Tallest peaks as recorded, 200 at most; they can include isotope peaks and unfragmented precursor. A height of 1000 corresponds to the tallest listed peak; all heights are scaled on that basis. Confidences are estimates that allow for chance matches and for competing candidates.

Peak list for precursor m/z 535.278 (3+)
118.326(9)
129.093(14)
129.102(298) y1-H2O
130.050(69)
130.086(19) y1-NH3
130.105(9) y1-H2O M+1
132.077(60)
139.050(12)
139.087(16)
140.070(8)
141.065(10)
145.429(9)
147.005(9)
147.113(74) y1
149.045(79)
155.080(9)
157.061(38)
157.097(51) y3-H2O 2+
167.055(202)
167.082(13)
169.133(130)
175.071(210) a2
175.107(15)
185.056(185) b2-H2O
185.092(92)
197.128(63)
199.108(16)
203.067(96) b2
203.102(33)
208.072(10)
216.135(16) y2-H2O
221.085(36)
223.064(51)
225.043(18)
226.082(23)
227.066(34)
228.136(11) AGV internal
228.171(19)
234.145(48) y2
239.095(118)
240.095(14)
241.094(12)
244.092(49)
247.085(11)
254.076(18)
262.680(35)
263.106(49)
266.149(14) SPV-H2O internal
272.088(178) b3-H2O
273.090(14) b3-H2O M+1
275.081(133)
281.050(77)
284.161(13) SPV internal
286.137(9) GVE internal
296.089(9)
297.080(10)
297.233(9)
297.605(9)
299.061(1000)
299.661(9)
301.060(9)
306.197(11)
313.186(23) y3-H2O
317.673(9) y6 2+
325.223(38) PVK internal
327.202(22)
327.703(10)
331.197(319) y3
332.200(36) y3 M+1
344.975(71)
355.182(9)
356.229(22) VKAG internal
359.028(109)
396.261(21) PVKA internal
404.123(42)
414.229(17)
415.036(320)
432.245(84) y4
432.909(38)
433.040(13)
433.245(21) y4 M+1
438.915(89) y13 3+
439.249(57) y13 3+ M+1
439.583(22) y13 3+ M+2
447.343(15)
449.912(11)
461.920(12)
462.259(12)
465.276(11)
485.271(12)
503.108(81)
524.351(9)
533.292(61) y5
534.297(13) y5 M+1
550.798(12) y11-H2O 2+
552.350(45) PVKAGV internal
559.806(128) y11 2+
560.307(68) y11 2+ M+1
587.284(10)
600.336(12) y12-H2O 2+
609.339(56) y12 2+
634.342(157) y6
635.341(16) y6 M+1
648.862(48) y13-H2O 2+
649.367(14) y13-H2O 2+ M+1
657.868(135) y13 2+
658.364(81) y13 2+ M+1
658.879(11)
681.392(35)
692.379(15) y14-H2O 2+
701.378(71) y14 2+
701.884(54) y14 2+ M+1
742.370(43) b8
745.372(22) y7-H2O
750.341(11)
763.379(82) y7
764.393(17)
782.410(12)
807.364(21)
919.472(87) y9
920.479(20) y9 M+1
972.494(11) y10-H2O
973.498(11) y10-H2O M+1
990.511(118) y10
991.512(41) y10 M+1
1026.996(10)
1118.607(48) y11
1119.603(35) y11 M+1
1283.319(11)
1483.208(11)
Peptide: DSSPVKAGVETTTPSK
Posterior probability: 99%
Modifications: none
Molecular formula: C67H114N18O27
Intensity explained: 49%
Bonds covered: 14 of 15
Precursor neutral mass: 1602.812 Da

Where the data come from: Organism: Homo sapiens. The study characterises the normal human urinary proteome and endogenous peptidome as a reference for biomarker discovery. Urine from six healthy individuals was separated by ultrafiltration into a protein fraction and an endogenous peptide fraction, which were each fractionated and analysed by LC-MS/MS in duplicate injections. Recorded for this sample: material: urine; clinical group: healthy; extract: protein fraction (ultrafiltration retentate, digested); fraction: fraction 3-5; method: LC-MS/MS, Q Exactive. The fragments were produced by HCD.